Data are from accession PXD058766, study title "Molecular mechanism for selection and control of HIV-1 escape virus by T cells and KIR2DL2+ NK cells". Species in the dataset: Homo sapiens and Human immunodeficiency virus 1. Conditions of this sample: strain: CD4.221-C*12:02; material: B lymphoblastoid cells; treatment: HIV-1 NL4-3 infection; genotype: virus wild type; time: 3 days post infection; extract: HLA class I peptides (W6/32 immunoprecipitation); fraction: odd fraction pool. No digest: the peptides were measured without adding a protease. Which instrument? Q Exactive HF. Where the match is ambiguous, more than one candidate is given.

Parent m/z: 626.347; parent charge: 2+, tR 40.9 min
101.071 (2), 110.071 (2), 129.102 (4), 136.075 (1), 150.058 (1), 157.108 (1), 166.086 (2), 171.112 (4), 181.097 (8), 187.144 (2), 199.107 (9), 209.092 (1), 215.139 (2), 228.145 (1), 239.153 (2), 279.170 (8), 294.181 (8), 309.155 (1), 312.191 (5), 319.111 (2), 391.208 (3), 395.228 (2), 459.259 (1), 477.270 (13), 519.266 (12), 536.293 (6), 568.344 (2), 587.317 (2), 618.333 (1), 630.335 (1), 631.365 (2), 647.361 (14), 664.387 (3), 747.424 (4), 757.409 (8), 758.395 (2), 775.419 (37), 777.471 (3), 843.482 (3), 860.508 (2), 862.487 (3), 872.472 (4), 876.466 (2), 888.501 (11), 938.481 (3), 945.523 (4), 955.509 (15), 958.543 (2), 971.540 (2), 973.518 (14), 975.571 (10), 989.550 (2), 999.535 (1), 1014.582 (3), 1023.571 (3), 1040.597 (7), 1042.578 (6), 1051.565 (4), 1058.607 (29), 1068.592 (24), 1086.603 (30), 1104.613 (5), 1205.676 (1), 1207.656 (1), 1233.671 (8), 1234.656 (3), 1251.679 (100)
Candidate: RAYQKQPTIF
Probability correct: 0.99
Alternatives: n/a
Intensity explained: 76% | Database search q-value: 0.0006 | Residues the ladder does not order: R1-A2
Annotation: 1251.679 = p, 775.419 = b(6), 1086.603 = b(9), 1058.607 = a(9), 1068.592 = b(9)-H2O, 955.509 = b(8)-H2O, 973.518 = b(8), 647.361 = b(5), 477.270 = y(4), 519.266 = b(4), 199.107 = internal PT, 294.181 = internal PTI-H2O, 279.170 = y(2), 181.097 = internal PT-H2O, 757.409 = b(6)-H2O, 312.191 = internal PTI, 747.424 = a(6), 945.523 = a(8), 872.472 = b(7), 171.112 = internal PT-CO, 391.208 = b(3), 587.317 = y(5)-H2O, 215.139 = internal TI, 101.071 = Imm-Q, 187.144 = internal TI-CO, 166.086 = y(1), 758.395 = b(6)-NH3, 228.145 = b(2), 630.335 = b(5)-NH3, 136.075 = Imm-Y, 459.259 = y(4)-H2O